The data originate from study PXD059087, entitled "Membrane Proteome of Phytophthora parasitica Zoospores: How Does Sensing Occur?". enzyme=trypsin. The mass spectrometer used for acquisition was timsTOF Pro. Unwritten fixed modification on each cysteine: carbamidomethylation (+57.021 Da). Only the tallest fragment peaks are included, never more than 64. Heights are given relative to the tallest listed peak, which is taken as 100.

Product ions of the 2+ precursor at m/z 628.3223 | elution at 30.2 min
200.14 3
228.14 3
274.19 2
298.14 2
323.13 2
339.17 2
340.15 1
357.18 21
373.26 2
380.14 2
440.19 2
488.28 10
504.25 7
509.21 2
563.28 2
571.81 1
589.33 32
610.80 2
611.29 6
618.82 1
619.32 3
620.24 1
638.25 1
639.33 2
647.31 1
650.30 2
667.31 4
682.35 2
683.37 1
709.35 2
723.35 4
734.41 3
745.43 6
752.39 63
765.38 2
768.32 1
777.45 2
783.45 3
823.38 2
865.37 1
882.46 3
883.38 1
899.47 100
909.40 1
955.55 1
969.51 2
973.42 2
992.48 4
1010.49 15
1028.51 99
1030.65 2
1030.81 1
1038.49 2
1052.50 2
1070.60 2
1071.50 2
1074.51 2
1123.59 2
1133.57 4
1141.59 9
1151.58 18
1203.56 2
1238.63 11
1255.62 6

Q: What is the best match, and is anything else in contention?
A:
1. NLEFYTDVVR [99%]

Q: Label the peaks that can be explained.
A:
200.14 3 a2
228.14 3 unassigned
274.19 2 y2
298.14 2 unassigned
323.13 2 unassigned
339.17 2 b3-H2O
340.15 1 b3-NH3
357.18 21 b3
373.26 2 y3
380.14 2 int. YTD
440.19 2 int. EFY
488.28 10 y4
504.25 7 b4
509.21 2 unassigned
563.28 2 unassigned
571.81 1 unassigned
589.33 32 y5
610.80 2 unassigned
611.29 6 unassigned
618.82 1 unassigned
619.32 3 parent-H2O++
620.24 1 unassigned
638.25 1 unassigned
639.33 2 unassigned
647.31 1 unassigned
650.30 2 unassigned
667.31 4 b5
682.35 2 unassigned
683.37 1 unassigned
709.35 2 unassigned
723.35 4 unassigned
734.41 3 unassigned
745.43 6 unassigned
752.39 63 y6
765.38 2 unassigned
768.32 1 unassigned
777.45 2 unassigned
783.45 3 unassigned
823.38 2 unassigned
865.37 1 b7-H2O
882.46 3 unassigned
883.38 1 b7
899.47 100 y7
909.40 1 unassigned
955.55 1 unassigned
969.51 2 unassigned
973.42 2 unassigned
992.48 4 unassigned
1010.49 15 y8-H2O
1028.51 99 y8
1030.65 2 unassigned
1030.81 1 unassigned
1038.49 2 unassigned
1052.50 2 unassigned
1070.60 2 unassigned
1071.50 2 unassigned
1074.51 2 unassigned
1123.59 2 y9-H2O
1133.57 4 unassigned
1141.59 9 y9
1151.58 18 unassigned
1203.56 2 unassigned
1238.63 11 unassigned
1255.62 6 unassigned

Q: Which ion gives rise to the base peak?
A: The m/z 899.47 peak is y7, meaning the last 7 residues (FYTDVVR), charge 1+.